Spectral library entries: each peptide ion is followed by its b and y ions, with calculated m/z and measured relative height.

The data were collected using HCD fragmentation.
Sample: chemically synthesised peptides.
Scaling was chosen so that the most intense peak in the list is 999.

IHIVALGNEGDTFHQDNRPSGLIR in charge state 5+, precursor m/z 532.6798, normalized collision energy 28
175.1190  34 y1,
251.1503  200 b2,
267.6736  7 b5^2,
324.2156  24 b6^2,
343.1930  23 y9^3,
352.7263  15 b7^2,
364.2343  163 b3,
409.7478  12 b8^2,
431.5655  75 y11^3,
456.7723  491 y8^2,
463.3027  180 b4,
474.2691  19 b9^2,
480.5883  100 y12^3,
514.2708  256 y13^3,
534.3398  963 b5,
545.3406  77 y5,
552.6132  192 y14^3,
571.6203  999 y15^3,
578.3151  177 y10^2,
614.6345  410 y16^3,
642.3933  46 y6,
646.8445  215 y11^2,
647.4239  139 b6,
652.6488  245 y17^3,
671.6559  457 y18^3,
704.4454  140 b7,
709.3506  15 y19^3,
720.3787  98 y12^2,
733.0297  15 y20^3,
770.9026  82 y13^2,
818.4883  59 b8,
828.4161  26 y14^2,
856.9268  88 y15^2,
921.4481  20 y16^2

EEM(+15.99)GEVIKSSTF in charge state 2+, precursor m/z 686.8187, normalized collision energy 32
166.0863  587 y1,
259.0925  173 b2,
267.1339  421 y2,
354.1660  22 y3,
406.1279  126 b3,
441.1980  32 y4,
463.1493  49 b4,
557.7761  31 y10^2,
569.2930  999 y5,
592.1919  106 b5,
682.3770  630 y6,
691.2603  89 b6,
781.4454  438 y7,
804.3444  31 b7,
910.4880  72 y8,
967.5095  298 y9,
1019.4714  16 b9,
1106.5034  16 b10,
1114.5449  63 y10

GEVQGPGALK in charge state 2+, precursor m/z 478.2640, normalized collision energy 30
147.1128  579 y1,
187.0713  778 b2,
260.1969  195 y2,
286.1397  193 b3,
335.6978  99 y7^2,
385.2320  148 y8^2,
485.3082  108 y5,
542.3297  999 y6,
670.3882  433 y7,
769.4567  322 y8

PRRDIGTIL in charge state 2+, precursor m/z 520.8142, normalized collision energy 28
132.1019  257 y1,
245.1860  330 y2,
254.1611  101 b2,
263.1483  642 b4^2,
319.6903  195 b5^2,
346.2336  53 y3,
348.2010  172 b6^2,
398.7249  539 b7^2,
403.2551  52 y4,
410.2623  105 b3,
455.2669  999 b8^2,
472.2878  139 y8^2,
516.3392  406 y5,
525.2892  668 b4,
787.4672  195 y7

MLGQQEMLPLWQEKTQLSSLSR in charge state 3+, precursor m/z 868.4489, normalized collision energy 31
175.1190  126 y1,
245.1318  373 b2,
262.1510  51 y2,
302.1533  98 b3,
430.2119  74 b4,
462.2671  64 y4,
510.2958  32 y9^2,
549.2991  129 y5,
638.8464  72 y11^2,
662.3832  126 y6,
687.3130  108 b6,
731.8860  221 y12^2,
788.4281  41 y13^2,
790.4418  105 y7,
836.9545  999 y14^2,
891.4894  236 y8,
893.4965  328 y15^2,
931.4376  59 b8,
959.0168  119 y16^2,
1019.5844  148 y9,
1023.5381  209 y17^2,
1087.5674  177 y18^2,
1148.6270  169 y10,
1180.1074  173 y20^2,
1276.6855  149 y11,
1462.7649  117 y12,
1575.8489  35 y13,
1672.9017  219 y14